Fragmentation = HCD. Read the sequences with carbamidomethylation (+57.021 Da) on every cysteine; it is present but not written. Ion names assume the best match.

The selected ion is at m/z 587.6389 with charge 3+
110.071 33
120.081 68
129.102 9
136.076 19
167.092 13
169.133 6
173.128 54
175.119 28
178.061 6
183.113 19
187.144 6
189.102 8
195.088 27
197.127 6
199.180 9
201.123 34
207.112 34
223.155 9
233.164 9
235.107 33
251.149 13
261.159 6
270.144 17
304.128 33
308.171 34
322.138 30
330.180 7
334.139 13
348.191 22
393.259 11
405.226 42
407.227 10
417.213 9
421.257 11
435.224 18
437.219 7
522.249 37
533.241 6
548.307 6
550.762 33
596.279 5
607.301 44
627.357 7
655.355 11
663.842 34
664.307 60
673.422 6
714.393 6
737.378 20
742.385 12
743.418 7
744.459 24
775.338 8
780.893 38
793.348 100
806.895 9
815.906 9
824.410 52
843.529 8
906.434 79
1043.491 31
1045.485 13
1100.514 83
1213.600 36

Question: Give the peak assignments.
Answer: y7 = 793.348; y10 = 1100.514; y8 = 906.434; immonium F = 120.081; y6 = 664.307; a2 = 173.128; y15(2+) = 824.410; y11(2+) = 607.301; y3 = 405.226; y14(2+) = 780.893; y9(2+) = 522.249; y11 = 1213.600; b2 = 201.123; int. LGH = 308.171; y12(2+) = 663.842; int. SF-28 = 207.112; int. SSF-18 = 304.128; immonium H = 110.071; int. SF = 235.107; y10(2+) = 550.762; y9 = 1043.491; int. SSF = 322.138; y1 = 175.119; int. GH = 195.088; int. SFL = 348.191; y13(2+) = 737.378; b2-18 = 183.113; b4 = 435.224; b3-18 = 270.144; int. HI = 251.149; int. GH-28 = 167.092; int. LLGH = 421.257; a4 = 407.227; int. HI-28 = 223.155; b4-18 = 417.213; int. FL-28 = 233.164; y7-18 = 775.338; int. SFL-18 = 330.180; b5 = 548.307; int. FL = 261.159

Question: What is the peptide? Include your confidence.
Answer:
* ISSFLLGHIEGSDMVR (very strong, 99%)

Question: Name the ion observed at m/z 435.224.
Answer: Identity of m/z 435.224: b4 - the first 4 residues (ISSF), charge 1+.

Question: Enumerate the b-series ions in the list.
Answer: b2, b4 and b5.

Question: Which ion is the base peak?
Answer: The peak at m/z 793.348 is the ion y7, which here means the last 7 residues (EGSDMVR), charge 1+.

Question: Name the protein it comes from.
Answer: Protein O-mannose kinase (POMK, Q9H5K3), residues 288 to 303.